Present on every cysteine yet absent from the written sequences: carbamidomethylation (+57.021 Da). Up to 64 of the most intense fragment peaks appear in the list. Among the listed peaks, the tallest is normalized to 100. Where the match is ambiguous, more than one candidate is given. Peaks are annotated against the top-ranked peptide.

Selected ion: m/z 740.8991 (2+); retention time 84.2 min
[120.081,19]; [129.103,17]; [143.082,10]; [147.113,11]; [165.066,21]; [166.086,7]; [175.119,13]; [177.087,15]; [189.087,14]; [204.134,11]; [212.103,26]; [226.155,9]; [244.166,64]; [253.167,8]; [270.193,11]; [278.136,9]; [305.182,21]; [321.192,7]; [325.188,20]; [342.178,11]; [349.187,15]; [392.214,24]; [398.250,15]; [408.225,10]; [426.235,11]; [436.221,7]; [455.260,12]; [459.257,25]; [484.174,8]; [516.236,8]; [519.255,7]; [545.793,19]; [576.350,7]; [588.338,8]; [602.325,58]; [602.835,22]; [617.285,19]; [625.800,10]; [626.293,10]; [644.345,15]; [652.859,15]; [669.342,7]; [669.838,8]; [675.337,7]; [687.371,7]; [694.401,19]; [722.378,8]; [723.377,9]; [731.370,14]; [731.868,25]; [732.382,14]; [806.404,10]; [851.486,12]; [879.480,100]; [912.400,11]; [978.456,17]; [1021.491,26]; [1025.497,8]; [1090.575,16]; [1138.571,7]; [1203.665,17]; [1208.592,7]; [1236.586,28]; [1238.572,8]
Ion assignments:
177.087  y2
253.167  b2-NH3
270.193  b2
278.136  y3
325.188  PNL internal
398.250  b3
426.235  PNLT internal
545.793  b10(2+)
602.325  y6
644.345  b12-NH3(2+)
652.859  b12(2+)
687.371  b13-H2O(2+)
694.401  b6
732.382  p-NH3(2+)
851.486  a8
879.480  b8
1090.575  b10
1203.665  b11
Top hit: LRQPAQGQPNLTSA (99%)
Mods: none
Chemical formula: C62H105N21O21
Mass error: +2.9 ppm
Bonds covered: 7 of 13
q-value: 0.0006
Neutral mass: 1479.784 Da
Order not shown by the fragments: L1-R2, P4-Q6, G7-Q8, P9-N10, S13-A14

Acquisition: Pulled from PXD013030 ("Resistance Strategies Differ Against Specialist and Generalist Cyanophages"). The sample: organism: Synechococcus; treatment: cyanophage infection. The protease here was trypsin. Peptides were fragmented with HCD and the spectra were recorded on Q Exactive.